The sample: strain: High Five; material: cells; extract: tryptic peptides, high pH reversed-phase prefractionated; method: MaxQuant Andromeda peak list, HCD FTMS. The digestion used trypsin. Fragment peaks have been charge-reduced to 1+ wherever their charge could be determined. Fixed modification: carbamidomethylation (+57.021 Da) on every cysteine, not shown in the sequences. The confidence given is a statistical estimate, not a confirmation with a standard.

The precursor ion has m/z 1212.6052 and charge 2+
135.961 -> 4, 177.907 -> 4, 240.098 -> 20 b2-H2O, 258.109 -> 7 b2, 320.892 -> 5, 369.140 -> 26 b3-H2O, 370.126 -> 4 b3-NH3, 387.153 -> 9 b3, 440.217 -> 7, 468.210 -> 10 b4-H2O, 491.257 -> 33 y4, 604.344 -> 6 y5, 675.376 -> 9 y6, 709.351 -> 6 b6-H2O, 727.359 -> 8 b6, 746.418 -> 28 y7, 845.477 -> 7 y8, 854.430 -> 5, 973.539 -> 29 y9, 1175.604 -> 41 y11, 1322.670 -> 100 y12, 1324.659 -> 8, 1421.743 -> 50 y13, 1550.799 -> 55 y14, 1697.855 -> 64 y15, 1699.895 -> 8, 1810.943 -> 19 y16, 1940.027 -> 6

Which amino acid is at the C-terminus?
Arginine, symbol R.

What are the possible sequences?
EQEVQLFEVFSDQVAAITQSR (near certain)

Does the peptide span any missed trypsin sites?
None present.

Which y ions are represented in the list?
y4, y5, y6, y7, y8, y9, y11, y12, y13, y14, y15 and y16.

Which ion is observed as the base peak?
The peak at m/z 1322.670 is the ion y12, which here means the last 12 residues (FSDQVAAITQSR), charge 1+.